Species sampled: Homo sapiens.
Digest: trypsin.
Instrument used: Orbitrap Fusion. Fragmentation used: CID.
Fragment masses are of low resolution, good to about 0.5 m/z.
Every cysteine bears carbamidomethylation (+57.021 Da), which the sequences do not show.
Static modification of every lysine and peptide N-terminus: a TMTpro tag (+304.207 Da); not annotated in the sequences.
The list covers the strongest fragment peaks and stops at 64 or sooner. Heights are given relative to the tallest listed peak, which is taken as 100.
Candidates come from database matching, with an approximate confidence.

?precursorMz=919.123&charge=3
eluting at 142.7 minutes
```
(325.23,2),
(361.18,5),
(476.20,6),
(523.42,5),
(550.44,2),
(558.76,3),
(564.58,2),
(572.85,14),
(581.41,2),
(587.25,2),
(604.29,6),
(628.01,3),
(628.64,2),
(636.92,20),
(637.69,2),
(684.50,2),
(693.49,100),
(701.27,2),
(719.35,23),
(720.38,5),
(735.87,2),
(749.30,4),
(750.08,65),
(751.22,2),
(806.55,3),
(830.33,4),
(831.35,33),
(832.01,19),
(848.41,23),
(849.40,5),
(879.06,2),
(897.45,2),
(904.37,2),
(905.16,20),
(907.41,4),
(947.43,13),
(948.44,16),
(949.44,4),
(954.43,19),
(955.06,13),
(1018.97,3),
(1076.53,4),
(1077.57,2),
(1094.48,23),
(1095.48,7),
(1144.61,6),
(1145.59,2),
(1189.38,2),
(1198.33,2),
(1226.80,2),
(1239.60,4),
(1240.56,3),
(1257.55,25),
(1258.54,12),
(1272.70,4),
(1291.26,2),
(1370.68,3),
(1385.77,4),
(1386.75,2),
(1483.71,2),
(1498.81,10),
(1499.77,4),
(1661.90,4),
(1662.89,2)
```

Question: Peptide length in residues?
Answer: Peptide length = 21 residues.

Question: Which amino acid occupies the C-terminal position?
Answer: R (arginine).

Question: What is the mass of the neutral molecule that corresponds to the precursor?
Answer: Neutral mass: 2754.347 Da; formula: (m/z − 1.00728) × 3.

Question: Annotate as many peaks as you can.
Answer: 361.18 = y3 +GER; 476.20 = y4 +D; 848.41 = y7 +EDQ; 947.43 = y8 +V; 1094.48 = y9 +F; 1257.55 = y10 +Y; 1370.68 = y11 +I; 1483.71 = y12 +L; 904.37 = y15++ +PVQ; 948.44 = b6; 1144.61 = b8 +PV; 572.85 = b8++; 1272.70 = b9 +Q; 636.92 = b9++; 1385.77 = b10 +L; 693.49 = b10++; 1498.81 = b11 +I; 750.08 = b11++; 1661.90 = b12 +Y; 831.35 = b12++; 905.16 = b13++ +F; 954.43 = b14++ +V; 1198.33 = b18++; 1226.80 = b19++ +G; 1291.26 = b20++ +E; 701.27 = y6-H2O; 830.33 = y7-H2O; 1239.60 = y10-H2O; 684.50 = b10-H2O++; 719.35 = y6 or b4; 849.40 = y7 M+1; 949.44 = b6 M+1; 1095.48 = y9 M+1; 1145.59 = b8 M+1; 1258.54 = y10 M+1; 1386.75 = b10 M+1; 1499.77 = b11 M+1; 1662.89 = b12 M+1

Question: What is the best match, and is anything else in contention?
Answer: LEGDDNPVQLIYFVEDQDGER, probability 99%

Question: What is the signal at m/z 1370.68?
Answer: m/z 1370.68, ion y11, the last 11 residues (IYFVEDQDGER), charge 1+.

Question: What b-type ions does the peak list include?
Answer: b6, b8, b9, b10, b11, b12, b13, b14, b18, b19 and b20.